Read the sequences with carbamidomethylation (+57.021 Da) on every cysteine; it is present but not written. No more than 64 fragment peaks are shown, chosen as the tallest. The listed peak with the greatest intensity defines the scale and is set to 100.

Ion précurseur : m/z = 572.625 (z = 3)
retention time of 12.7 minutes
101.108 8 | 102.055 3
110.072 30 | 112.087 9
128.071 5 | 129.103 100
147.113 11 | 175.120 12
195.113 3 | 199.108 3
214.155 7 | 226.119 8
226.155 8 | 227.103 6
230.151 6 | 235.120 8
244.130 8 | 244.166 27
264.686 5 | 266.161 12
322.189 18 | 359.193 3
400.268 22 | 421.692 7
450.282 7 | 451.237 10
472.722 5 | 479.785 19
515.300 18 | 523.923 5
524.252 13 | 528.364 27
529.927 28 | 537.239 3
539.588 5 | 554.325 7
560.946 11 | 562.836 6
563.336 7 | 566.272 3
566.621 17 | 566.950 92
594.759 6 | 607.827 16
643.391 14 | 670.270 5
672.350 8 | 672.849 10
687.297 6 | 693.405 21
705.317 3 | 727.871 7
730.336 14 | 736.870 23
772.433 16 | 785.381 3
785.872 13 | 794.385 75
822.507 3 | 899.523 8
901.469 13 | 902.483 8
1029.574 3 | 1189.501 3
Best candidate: KDEEGQKEEDKPRK - almost certain
PTMs: none
Elemental formula: C70H118N22O28
Calculated monoisotopic mass: 1714.8486 Da
Matched intensity: 66%
Bond coverage: 11 of 13
Protein's organism: Homo sapiens
Measured neutral mass: 1714.853 Da
Stretches of unproven order: G5-Q6, P12-R13
Fragment assignments:
101.108 8 (a1) | 102.055 3 (imm E)
110.072 30 (none) | 112.087 9 (imm R-NH3)
128.071 5 (none) | 129.103 100 (y1-H2O)
147.113 11 (y1) | 175.120 12 (none)
195.113 3 (none) | 199.108 3 (none)
214.155 7 (none) | 226.119 8 (b2-H2O)
226.155 8 (internal KP) | 227.103 6 (b2-NH3)
230.151 6 (none) | 235.120 8 (none)
244.130 8 (b2) | 244.166 27 (none)
264.686 5 (y4(2+)) | 266.161 12 (none)
322.189 18 (none) | 359.193 3 (none)
400.268 22 (y3) | 421.692 7 (none)
450.282 7 (none) | 451.237 10 (y7(2+))
472.722 5 (b8(2+)) | 479.785 19 (none)
515.300 18 (none) | 523.923 5 (none)
524.252 13 (none) | 528.364 27 (y4)
529.927 28 (y13(3+)) | 537.239 3 (b9(2+))
539.588 5 (none) | 554.325 7 (none)
560.946 11 (none) | 562.836 6 (none)
563.336 7 (none) | 566.272 3 (none)
566.621 17 (precursor-H2O(3+)) | 566.950 92 (precursor-NH3(3+))
594.759 6 (b10(2+)) | 607.827 16 (y10(2+))
643.391 14 (y5) | 670.270 5 (b6-NH3)
672.350 8 (y11(2+)) | 672.849 10 (y11(2+) M+1)
687.297 6 (b6) | 693.405 21 (none)
705.317 3 (none) | 727.871 7 (y12-H2O(2+))
730.336 14 (none) | 736.870 23 (y12(2+))
772.433 16 (y6) | 785.381 3 (b13(2+))
785.872 13 (y13-NH3(2+)) | 794.385 75 (y13(2+))
822.507 3 (none) | 899.523 8 (none)
901.469 13 (y7) | 902.483 8 (none)
1029.574 3 (y8) | 1189.501 3 (none)

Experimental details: This sample is of Homo sapiens origin. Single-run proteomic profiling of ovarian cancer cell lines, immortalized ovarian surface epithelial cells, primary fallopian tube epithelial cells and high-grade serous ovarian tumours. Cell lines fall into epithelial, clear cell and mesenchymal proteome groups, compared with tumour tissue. Sample conditions: material: cell line; strain: TOV112D. The peptides result from digestion with trypsin. These are HCD spectra.